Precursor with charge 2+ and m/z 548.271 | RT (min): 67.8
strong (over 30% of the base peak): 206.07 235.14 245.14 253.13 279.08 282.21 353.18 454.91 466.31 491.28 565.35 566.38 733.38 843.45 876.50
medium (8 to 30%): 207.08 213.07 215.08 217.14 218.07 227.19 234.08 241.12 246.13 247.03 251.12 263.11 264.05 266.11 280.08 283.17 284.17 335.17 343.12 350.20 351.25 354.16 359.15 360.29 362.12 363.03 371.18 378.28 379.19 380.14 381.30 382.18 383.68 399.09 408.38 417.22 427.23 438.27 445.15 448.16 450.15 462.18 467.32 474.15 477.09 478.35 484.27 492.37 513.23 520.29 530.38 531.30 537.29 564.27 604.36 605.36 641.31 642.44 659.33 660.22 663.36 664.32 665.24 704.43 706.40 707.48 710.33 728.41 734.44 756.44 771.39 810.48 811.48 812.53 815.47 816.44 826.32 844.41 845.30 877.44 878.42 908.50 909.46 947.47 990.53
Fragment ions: 253.13 -> y2+ +FS | 531.30 -> y4+ +YD | 282.21 -> b3+ +SPP | 353.18 -> b4+ +A | 466.31 -> b5+ +L | 565.35 -> b6+ +V | 728.41 -> b7+ +Y | 843.45 -> b8+ +D | 990.53 -> b9+ +F | 235.14 -> y2-H2O+ | 513.23 -> y4-H2O+ | 335.17 -> b4-H2O+ | 354.16 -> b4+ M+1 | 467.32 -> b5+ M+1 | 566.38 -> b6+ M+1 | 844.41 -> b8+ M+1
Hits:
1. SPPALVYDFS, 99%
Elemental formula: C52H74N10O16
Share of listed intensity explained: 28%
Bond coverage: 7 of 9
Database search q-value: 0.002
Specificity: one end was not made by the enzyme
Residues the ladder does not order: S1-P3

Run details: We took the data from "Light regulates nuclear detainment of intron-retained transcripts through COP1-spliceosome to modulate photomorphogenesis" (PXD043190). The sample was taken from Arabidopsis thaliana. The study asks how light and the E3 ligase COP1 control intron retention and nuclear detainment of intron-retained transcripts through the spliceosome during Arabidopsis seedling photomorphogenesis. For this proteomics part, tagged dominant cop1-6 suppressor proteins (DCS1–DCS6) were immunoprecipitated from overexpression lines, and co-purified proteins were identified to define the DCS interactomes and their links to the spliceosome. Experimental condition: genotype: DCS6 overexpression (YFP tag); treatment: immunoprecipitation bait DCS6 (YFP tag). Peptides were generated by digestion with trypsin. Precursors were fragmented using HCD; instrument: Orbitrap Fusion. Low-resolution MS/MS; allow 0.5 m/z on fragment masses.